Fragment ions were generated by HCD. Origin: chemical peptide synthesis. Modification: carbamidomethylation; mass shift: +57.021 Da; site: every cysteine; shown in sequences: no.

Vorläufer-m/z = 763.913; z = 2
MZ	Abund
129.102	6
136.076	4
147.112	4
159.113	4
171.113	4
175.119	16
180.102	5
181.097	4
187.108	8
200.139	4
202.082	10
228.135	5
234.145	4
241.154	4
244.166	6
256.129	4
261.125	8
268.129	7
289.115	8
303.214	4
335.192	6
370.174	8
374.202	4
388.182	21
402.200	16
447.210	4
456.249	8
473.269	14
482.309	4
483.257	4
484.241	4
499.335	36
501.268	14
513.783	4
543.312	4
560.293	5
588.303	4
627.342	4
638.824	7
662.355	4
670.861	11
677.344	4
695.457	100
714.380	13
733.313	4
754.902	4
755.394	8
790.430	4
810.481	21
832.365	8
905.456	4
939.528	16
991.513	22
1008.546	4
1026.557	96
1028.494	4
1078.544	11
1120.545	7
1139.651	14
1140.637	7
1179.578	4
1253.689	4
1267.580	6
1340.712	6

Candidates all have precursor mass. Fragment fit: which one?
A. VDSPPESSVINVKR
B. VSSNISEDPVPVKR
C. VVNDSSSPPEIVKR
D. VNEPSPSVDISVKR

Which one? B, VSSNISEDPVPVKR.

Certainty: 99%
Fragment matches:
  159.113 a2
  175.119 y1
  187.108 b2
  200.139 int NI-CO
  202.082 int SN
  228.135 int NI
  256.129 b3-H2O
  289.115 int SSN
  303.214 y2
  370.174 b4-H2O
  388.182 b4
  402.200 int SSNI
  473.269 a5
  482.309 y4-NH3
  483.257 b5-H2O
  484.241 b5-NH3
  499.335 y4
  501.268 b5
  513.783 y9^2+
  588.303 b6
  627.342 y11^2+
  662.355 y12-NH3^2+
  670.861 y12^2+
  695.457 y6
  714.380 y13^2+
  754.902 parent-H2O^2+
  755.394 parent-NH3^2+
  810.481 y7
  832.365 b8
  939.528 y8
  1008.546 y9-H2O
  1026.557 y9
  1028.494 b10
  1139.651 y10
  1253.689 y11
  1340.712 y12